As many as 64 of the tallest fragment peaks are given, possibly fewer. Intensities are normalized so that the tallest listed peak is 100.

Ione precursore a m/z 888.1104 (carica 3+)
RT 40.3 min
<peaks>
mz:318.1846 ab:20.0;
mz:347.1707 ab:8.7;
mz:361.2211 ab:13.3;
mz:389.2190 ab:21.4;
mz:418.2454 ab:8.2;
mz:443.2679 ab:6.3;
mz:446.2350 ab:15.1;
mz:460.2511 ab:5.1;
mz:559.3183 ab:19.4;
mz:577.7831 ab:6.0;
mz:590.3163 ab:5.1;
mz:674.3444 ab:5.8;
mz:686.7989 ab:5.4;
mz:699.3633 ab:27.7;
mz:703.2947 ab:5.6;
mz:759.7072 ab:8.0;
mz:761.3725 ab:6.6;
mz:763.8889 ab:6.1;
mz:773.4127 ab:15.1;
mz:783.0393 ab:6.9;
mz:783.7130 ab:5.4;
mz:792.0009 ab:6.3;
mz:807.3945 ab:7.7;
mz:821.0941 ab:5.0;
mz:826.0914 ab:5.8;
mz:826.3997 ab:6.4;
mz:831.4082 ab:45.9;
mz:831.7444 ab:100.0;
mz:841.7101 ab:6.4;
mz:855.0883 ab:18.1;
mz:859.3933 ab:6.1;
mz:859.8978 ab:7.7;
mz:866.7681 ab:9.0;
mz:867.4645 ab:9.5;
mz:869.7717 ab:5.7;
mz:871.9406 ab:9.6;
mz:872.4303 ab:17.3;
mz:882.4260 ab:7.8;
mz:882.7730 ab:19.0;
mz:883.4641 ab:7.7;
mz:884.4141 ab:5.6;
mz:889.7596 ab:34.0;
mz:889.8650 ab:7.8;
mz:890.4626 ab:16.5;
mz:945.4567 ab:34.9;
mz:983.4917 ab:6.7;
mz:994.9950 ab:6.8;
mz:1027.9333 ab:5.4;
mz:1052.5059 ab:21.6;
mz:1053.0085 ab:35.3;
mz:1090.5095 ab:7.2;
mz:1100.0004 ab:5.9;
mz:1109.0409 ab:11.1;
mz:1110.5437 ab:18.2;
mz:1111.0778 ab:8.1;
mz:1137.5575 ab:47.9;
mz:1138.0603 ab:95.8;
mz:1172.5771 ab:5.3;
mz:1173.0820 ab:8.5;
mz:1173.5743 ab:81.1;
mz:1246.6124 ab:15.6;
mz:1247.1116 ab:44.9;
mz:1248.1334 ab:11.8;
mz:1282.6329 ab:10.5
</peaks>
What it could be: {"VAFAGLDVFESEPKPEM(+15.99)AILMHSK": "weak", "VAFAGLDVFESEPKPEMAILM(+15.99)HSK": "weak"}
Precursor neutral mass: 2661.309 Da
Peak assignments, assuming the first: 318.18 = b3, 347.17 = int. AFAG, 361.22 = a4, 389.22 = b4, 418.25 = a5, 446.24 = b5, 559.32 = b6, 577.78 = y10-H2O^2, 674.34 = b7, 699.36 = y12^2, 763.89 = y13^2, 773.41 = b8, 807.39 = y14^2, 831.41 = y22^3, 831.74 = y22^3+i, 855.09 = y23^3, 871.94 = y15^2, 882.43 = parent-NH3^3, 945.46 = y16^2, 995.00 = y17^2, 1052.51 = y18^2, 1053.01 = y18^2+i, 1109.04 = y19^2, 1137.56 = y20^2, 1138.06 = b21-NH3^2, 1172.58 = y10, 1173.08 = y21^2, 1246.61 = y22^2, 1247.11 = y22^2+i

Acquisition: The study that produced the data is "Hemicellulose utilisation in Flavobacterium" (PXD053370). The sample originates from Flavobacterium sp. F52. Protein digestion was performed with trypsin. Instrument used: Orbitrap Fusion.